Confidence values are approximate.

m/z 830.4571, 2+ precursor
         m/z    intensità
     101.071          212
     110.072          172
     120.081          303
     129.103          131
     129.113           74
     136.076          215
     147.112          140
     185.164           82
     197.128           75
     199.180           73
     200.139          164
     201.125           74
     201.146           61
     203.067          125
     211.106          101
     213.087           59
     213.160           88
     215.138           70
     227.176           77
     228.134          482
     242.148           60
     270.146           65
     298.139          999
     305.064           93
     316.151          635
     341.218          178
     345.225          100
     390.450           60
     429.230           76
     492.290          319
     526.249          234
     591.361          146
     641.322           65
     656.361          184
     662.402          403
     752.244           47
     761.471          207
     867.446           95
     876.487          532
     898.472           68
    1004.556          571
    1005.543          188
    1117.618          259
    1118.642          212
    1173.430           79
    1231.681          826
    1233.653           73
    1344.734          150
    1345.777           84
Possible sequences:
1. DSIINLQDVAVFGLR (0.99)
Error: +0.3 ppm; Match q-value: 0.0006; Protein: Ribosome biogenesis GTPase A (rbgA, O31743); Position in protein: 197-211; Organism: Bacillus subtilis
Peak annotations: 101.071 -> immonium Q, 120.081 -> immonium F, 129.113 -> immonium R, 199.180 -> II-CO internal, 200.139 -> IN-CO internal, 201.125 -> SI internal, 203.067 -> b2, 227.176 -> II internal, 228.134 -> IN internal, 242.148 -> LQ internal, 298.139 -> b3-H2O, 316.151 -> b3, 341.218 -> IIN internal, 345.225 -> y3, 429.230 -> b4, 492.290 -> y4, 526.249 -> b5-NH3, 591.361 -> y5, 656.361 -> b6, 662.402 -> y6, 761.471 -> y7, 876.487 -> y8, 1004.556 -> y9, 1231.681 -> y11

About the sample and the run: Derived from Bacillus subtilis subsp. subtilis str. 168. Recorded for this sample: strain: 168. Protein cleavage by trypsin. The mass spectrometer was Q Exactive.